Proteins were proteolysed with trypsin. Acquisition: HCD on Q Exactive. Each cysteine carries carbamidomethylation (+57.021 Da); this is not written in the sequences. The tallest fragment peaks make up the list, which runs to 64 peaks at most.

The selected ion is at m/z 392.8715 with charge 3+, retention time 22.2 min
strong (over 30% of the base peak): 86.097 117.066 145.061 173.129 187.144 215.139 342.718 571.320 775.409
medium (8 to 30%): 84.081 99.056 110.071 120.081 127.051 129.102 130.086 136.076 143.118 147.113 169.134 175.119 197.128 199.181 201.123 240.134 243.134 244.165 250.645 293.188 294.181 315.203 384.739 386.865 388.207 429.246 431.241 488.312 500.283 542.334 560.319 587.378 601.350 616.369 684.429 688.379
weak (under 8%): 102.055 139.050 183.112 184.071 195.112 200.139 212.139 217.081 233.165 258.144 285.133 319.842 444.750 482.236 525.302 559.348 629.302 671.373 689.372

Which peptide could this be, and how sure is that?
- GSGSISSGFHLK, very strong

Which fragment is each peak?
84.08  K-17 immonium
86.10  L/I immonium
110.07  H immonium
117.07  a2
120.08  F immonium
127.05  b2-18
129.10  y1-18
130.09  y1-17
145.06  b2
147.11  y1
184.07  b3-18
240.13  int GSI-18
258.14  int GSI
386.87  precursor-18^3
388.21  y7^2
444.75  y8^2
601.35  y5
688.38  y6
775.41  y7

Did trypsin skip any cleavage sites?
None present.